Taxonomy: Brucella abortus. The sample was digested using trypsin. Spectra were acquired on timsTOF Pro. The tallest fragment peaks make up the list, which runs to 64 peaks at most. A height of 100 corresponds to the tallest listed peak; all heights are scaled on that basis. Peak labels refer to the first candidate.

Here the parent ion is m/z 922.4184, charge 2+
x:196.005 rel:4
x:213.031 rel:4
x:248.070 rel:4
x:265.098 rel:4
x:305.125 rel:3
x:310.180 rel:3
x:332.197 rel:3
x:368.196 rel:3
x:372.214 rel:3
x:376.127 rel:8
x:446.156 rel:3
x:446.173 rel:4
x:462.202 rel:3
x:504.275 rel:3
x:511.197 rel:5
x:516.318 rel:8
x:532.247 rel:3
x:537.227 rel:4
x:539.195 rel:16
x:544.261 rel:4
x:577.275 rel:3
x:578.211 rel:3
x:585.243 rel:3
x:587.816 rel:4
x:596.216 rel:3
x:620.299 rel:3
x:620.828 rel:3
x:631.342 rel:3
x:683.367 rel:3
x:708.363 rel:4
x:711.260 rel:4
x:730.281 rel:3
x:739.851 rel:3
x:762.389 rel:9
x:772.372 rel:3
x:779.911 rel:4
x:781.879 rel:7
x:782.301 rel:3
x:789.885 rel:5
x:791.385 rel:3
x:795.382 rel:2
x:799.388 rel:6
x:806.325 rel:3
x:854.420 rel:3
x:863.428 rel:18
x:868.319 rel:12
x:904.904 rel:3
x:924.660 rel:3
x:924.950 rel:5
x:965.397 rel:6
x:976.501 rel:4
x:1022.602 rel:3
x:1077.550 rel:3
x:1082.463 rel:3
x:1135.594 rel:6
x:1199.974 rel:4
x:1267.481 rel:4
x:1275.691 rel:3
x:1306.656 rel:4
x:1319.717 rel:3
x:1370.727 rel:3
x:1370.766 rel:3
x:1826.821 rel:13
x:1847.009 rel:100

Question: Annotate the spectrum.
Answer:
- 332.20: y(4)
- 516.32: y(6) +IA
- 631.34: y(7) +D
- 762.39: y(8) +M
- 863.43: y(9) +T
- 976.50: y(10) +L
- 1077.55: y(11) +T
- 248.07: b(2) +SC[+57.0215]
- 376.13: b(3) +Q
- 539.20: b(4) +Y
- 596.22: b(5) +G
- 868.32: b(8) +NGT
- 1082.46: b(10) +LT
- 789.89: y(16)-H2O 2+
- 578.21: b(5)-H2O
- 511.20: a(4)

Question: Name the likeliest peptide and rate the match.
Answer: SC[+57.0215]QYGNGTLTMDIAGAGK
Assignment confidence: very high

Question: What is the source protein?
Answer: Lipoprotein, hypothetical (BruAb1_0508, Q57EN5), residues 97 to 114.

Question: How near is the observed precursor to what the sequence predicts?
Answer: Since the calculated m/z is 922.4193, the error works out to -1.0 ppm.

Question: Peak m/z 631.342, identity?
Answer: The peak at m/z 631.342 comes from y(7), that is, the last 7 residues (DIAGAGK), charge 1+.